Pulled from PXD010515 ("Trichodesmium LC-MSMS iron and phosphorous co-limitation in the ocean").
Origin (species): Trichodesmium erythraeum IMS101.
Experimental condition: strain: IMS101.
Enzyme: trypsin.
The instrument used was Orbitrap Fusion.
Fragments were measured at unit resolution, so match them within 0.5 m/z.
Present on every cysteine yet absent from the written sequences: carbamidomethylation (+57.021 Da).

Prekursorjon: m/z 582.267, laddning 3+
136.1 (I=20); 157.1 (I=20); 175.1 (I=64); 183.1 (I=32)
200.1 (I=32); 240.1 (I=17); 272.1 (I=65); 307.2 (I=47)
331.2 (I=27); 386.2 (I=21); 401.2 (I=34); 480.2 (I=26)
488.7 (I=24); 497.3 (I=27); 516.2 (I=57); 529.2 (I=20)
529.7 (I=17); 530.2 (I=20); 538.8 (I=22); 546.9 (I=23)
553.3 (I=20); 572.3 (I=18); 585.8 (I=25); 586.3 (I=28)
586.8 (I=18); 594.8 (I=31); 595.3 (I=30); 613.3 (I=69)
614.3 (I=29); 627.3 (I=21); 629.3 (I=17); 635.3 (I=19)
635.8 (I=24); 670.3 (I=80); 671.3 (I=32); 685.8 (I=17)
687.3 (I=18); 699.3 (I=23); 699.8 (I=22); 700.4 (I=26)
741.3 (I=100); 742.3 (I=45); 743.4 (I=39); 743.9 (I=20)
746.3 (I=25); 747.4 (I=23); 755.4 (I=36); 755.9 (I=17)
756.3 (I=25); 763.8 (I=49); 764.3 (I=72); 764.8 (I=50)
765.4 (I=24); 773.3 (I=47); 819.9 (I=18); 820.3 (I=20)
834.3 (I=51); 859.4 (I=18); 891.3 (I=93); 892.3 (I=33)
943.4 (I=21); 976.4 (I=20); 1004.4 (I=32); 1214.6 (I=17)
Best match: FDDRNADGLAGPDEPR (prob. 0.99)
Formula: C72H109N23O28
Bonds covered: 9 of 15
Protein match: Cna B-type (Tery_3498, Q10YT6)
Organism: Trichodesmium erythraeum
Residues the ladder does not order: F1-D7
Assignments: y7 = 741.3 | b8 = 891.3 | y6 = 670.3 | y5 = 613.3 | y2 = 272.1 | y1 = 175.1 | y4 = 516.2 | b7 = 834.3 | y5²⁺ = 307.2 | y7 M+1 = 742.3 | y3 = 401.2 | b8 M+1 = 892.3 | y6 M+1 = 671.3 | b9 = 1004.4 | y5 M+1 = 614.3 | b10-H2O²⁺ = 529.2 | y1-H2O = 157.1